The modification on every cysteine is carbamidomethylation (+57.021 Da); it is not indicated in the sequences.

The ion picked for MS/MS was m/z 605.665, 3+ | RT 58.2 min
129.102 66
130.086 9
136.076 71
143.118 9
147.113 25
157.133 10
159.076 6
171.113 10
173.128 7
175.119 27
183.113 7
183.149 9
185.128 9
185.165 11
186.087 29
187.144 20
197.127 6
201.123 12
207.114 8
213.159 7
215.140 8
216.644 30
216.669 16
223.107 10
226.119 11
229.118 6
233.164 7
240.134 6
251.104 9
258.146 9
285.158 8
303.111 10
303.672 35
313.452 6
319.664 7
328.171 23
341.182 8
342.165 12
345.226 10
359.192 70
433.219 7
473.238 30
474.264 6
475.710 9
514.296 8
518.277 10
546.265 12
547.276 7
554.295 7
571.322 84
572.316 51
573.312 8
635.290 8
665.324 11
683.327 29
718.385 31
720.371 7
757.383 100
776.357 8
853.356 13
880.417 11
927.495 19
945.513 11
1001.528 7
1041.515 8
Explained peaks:
147.11 y1 +K
359.19 y3 +PD
473.24 y4 +N
757.38 y7 +GQV
927.50 y9 +GL
1041.52 y10 +N
186.09 b2 +AN
514.30 b5 +KVT
945.51 b9
129.10 y1-H2O
130.09 y1-NH3
341.18 y3-H2O
342.17 y3-NH3
554.30 y5-H2O
683.33 y6-NH3
285.16 NGL internal
Sequences that fit: {"ANKVTIFNGLGQVNPDK": "99%"}
Modified residues: none
Chemical formula: C80H131N23O25
Bonds covered: 9 of 16
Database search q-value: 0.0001
Organism: Streptococcus mutans
Measured neutral mass: 1813.973 Da
Residues whose order the peaks leave open: A1-N2, K3-T5, I6-F7, G11-V13, P15-D16

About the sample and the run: In terms of species, the sample is from Streptococcus mutans serotype C. Conditions of this sample: material: cytoplasmic membrane; medium: Terleckyj defined medium; genotype: wild type. Proteins were subjected to digestion with trypsin. The experiment used Q Exactive HF as its mass spectrometer.